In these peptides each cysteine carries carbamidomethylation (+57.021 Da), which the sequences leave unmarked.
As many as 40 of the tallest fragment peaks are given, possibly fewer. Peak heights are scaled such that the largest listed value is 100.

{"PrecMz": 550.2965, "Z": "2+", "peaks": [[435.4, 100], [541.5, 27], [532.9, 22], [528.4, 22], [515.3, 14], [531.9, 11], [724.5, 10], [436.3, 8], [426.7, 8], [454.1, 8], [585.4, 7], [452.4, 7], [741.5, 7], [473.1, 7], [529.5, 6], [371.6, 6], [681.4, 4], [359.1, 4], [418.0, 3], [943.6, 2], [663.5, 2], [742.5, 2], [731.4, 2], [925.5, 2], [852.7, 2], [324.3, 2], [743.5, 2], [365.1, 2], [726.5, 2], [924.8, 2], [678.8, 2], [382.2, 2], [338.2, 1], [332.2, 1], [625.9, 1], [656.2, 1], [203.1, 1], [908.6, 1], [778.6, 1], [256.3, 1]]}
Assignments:
515.3	y4
435.4	y7^2 +KPE
585.4	b5
724.5	y6-17 or b6-17
541.5	p-18^2
Matches:
  TEKPERPSR (98%)
Modified residues: none
Calculated monoisotopic mass: 1098.5782 Da
Error: +0.3 ppm
Organism: Homo sapiens
Order not shown by the fragments: T1-E2, K3-E5, R6-R9

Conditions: The sample was obtained from Homo sapiens. Proteins were subjected to digestion with trypsin. Expect fragment mass errors of up to 0.5 m/z.